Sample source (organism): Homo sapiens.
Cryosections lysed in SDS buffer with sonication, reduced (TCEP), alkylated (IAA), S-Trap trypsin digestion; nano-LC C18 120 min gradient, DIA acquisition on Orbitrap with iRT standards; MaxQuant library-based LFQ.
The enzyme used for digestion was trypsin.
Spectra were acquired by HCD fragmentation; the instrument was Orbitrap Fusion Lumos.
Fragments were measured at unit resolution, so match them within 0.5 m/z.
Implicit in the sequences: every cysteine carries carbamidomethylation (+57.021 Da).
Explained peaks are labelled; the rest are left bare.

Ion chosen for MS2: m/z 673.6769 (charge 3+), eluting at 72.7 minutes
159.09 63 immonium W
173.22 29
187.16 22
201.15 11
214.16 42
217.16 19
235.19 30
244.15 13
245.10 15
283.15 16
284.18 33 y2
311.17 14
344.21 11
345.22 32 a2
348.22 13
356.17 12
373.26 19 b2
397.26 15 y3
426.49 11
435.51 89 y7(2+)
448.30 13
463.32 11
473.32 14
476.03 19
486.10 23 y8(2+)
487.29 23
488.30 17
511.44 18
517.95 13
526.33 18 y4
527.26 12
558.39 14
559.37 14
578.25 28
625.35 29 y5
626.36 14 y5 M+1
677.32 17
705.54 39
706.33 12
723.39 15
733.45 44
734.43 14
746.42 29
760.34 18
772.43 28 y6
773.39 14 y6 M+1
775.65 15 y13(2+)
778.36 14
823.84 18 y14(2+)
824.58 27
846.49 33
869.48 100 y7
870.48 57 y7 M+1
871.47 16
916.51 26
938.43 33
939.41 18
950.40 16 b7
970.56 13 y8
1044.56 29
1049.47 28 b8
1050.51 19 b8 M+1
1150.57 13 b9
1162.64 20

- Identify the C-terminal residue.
  Lysine, symbol K.

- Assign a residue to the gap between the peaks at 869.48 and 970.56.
  Measured gap 101.08 versus residue mass 101.05: a match to threonine (T).

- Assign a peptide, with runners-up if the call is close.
  WWPHLDDVTPFVELHK, 99%

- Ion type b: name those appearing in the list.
  b2, b7, b8 and b9.

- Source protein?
  Isopentenyl-diphosphate delta-isomerase 2 (IDI2, Q9BXS1), residues 208 to 223.

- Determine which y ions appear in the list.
  y2, y3, y4, y5, y6, y7, y8, y13 and y14.